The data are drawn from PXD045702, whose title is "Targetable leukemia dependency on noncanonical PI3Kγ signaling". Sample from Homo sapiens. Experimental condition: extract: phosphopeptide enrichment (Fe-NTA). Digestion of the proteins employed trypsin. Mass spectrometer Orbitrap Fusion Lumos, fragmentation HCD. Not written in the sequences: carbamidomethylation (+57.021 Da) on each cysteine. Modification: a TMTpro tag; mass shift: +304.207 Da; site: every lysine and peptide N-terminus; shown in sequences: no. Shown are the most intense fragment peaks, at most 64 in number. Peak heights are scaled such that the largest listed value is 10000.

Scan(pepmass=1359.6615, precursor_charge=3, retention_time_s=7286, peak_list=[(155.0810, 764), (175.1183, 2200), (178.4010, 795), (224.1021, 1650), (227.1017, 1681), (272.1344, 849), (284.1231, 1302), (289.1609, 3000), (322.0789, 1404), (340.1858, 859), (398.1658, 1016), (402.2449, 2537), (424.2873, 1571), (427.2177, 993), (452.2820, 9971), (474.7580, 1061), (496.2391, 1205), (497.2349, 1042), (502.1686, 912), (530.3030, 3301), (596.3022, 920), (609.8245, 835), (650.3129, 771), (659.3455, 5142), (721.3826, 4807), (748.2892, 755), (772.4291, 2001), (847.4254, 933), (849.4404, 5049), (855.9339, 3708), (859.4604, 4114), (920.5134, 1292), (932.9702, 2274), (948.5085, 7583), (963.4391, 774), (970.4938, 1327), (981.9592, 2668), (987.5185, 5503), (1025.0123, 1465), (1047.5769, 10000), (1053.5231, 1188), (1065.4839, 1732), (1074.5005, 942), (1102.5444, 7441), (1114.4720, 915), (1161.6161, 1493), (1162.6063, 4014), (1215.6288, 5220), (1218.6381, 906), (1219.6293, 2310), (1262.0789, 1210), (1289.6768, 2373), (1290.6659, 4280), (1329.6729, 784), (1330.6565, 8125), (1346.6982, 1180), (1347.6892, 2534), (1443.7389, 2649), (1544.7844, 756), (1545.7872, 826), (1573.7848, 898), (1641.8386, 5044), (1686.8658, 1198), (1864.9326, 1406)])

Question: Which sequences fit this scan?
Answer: FPGDQVVNGAGPELSTGPSPGS(+79.97)PTLDIDQSIEQLNR [0.98]

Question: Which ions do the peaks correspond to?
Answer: [(155.0810, "internal PG"), (175.1183, "y(1)"), (227.1017, "internal PE"), (272.1344, "y(2)-NH3"), (284.1231, "internal GPE"), (289.1609, "y(2)"), (322.0789, "internal PGS(+79.97)"), (340.1858, "internal PEL"), (398.1658, "internal PGDQ"), (402.2449, "y(3)"), (424.2873, "a(1)"), (427.2177, "internal PELS"), (452.2820, "b(1)"), (497.2349, "internal PGDQV"), (530.3030, "y(4)"), (596.3022, "internal PGDQVV"), (659.3455, "y(5)"), (721.3826, "b(4)"), (772.4291, "y(6)"), (849.4404, "b(5)"), (855.9339, "y(15)-H3PO4++"), (859.4604, "y(7)"), (920.5134, "a(6)"), (932.9702, "y(17)-H3PO4++"), (948.5085, "b(6)"), (970.4938, "y(8)-NH3"), (981.9592, "y(17)++"), (987.5185, "y(8)"), (1025.0123, "y(19)-H3PO4++"), (1047.5769, "b(7)"), (1053.5231, "y(20)-H3PO4++"), (1065.4839, "y(19)-NH3++"), (1102.5444, "y(9)"), (1161.6161, "b(8)"), (1215.6288, "y(10)"), (1218.6381, "b(9)"), (1289.6768, "b(10)"), (1329.6729, "b(11)-NH3"), (1330.6565, "y(11)"), (1346.6982, "b(11)"), (1443.7389, "b(12)"), (1544.7844, "y(13)"), (1545.7872, "y(13) isotope"), (1641.8386, "y(14)"), (1864.9326, "y(17)-H3PO4")]

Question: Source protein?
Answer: Tensin-3 (TNS3, Q68CZ2), residues 669 to 704.

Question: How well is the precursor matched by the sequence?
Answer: The computed m/z is 1359.6640; the error is therefore -1.8 ppm.

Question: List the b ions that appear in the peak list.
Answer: b1, b4, b5, b6, b7, b8, b9, b10, b11 and b12.

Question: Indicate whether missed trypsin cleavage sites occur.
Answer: Missed cleavages: none.